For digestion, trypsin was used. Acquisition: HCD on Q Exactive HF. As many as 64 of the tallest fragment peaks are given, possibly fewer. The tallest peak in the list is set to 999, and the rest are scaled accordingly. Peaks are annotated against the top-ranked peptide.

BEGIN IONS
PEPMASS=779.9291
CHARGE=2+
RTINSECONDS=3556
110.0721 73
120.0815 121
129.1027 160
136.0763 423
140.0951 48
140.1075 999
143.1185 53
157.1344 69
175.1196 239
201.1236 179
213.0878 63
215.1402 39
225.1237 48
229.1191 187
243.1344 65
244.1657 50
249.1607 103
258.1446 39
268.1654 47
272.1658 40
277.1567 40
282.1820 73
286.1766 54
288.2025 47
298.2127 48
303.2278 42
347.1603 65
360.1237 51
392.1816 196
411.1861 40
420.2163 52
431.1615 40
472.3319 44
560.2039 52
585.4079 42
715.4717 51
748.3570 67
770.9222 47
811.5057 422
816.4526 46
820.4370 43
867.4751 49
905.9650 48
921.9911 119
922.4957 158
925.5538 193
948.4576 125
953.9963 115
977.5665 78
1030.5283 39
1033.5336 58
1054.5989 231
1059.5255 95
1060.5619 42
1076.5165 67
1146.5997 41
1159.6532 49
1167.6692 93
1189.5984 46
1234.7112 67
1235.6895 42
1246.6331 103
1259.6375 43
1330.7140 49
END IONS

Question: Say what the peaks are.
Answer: y1 175.1196 | y2 288.2025 | y3 472.3319 | y4 585.4079 | y6 811.5057 | y7 925.5538 | y8 1054.5989 | y9 1167.6692 | y10 1330.7140 | b2 229.1191 | b3 392.1816 | b6 748.3570 | a2 201.1236 | precursor-H2O^2 770.9222 | Imm-Y 136.0763

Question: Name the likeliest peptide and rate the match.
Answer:
1. DLYLENPEIK[Propionyl]IR - 90%